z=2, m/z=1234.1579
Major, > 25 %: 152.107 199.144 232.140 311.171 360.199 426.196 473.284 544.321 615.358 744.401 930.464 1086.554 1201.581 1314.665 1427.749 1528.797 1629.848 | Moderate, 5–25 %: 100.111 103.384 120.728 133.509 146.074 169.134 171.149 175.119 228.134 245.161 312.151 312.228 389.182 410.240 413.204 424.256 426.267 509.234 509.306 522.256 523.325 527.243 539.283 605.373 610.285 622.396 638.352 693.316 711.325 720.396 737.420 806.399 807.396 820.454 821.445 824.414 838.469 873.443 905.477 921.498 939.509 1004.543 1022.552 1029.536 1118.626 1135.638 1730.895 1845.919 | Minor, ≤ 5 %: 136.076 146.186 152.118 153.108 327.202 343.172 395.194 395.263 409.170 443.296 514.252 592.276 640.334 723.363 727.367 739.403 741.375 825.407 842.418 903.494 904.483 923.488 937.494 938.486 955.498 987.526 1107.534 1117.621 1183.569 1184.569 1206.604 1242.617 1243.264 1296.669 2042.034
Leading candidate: VVINK(cr)DTTTIIDGVGEEAAIQGR
ID confidence: 99%
Close rivals: -
Modifications: crotonylation on K5
Chemical formula: C106H179N29O38
Theoretical neutral mass: 2466.2966 Da
Precursor error: +1.9 ppm
Explained intensity: 75%
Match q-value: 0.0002
Protein: Chaperonin GroEL (groEL, P0A6F7)
Protein positions: 323-345
Peak labels:
* 171.149 = a2+
* 175.119 = y1+
* 199.144 = b2+
* 228.134 = internal IN
* 232.140 = y2+
* 311.171 = internal NK(cr)
* 312.228 = b3+
* 327.202 = internal VIN
* 343.172 = y3-NH3+
* 360.199 = y3+
* 395.194 = internal K(cr)DT-H2O
* 413.204 = internal K(cr)DT
* 424.256 = internal INK(cr)
* 426.196 = internal NK(cr)D
* 426.267 = b4+
* 473.284 = y4+
* 514.252 = internal K(cr)DTT
* 523.325 = internal VINK(cr)
* 527.243 = internal NK(cr)DT
* 539.283 = internal INK(cr)D
* 544.321 = y5+
* 615.358 = y6+
* 622.396 = b5+
* 720.396 = b6-NH3+
* 727.367 = y7-NH3+
* 737.420 = b6+
* 744.401 = y7+
* 820.454 = b7-H2O+
* 821.445 = b7-NH3+
* 838.469 = b7+
* 873.443 = y8+
* 921.498 = b8-H2O+
* 930.464 = y9+
* 939.509 = b8+
* 1022.552 = b9-H2O+
* 1029.536 = y10+
* 1086.554 = y11+
* 1135.638 = b10-H2O+
* 1183.569 = y12-H2O+
* 1184.569 = y12-H2O+ 13C
* 1201.581 = y12+
* 1314.665 = y13+
* 1427.749 = y14+
* 1528.797 = y15+
* 1629.848 = y16+
* 1730.895 = y17+
* 1845.919 = y18+
* 2042.034 = y19+

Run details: Sample source (organism): Escherichia coli. Whole-cell protein digested with trypsin; crotonyl-lysine peptides enriched with anti-crotonyl resin; nanoLC on a 15 cm C18 column with a 40 min gradient; NSI Q Exactive Plus MS/MS. Sample details: material: whole-cell protein; genotype: wild type; extract: crotonyl-lysine peptide enrichment. The enzyme used for digestion was trypsin. Fragmentation was done with HCD.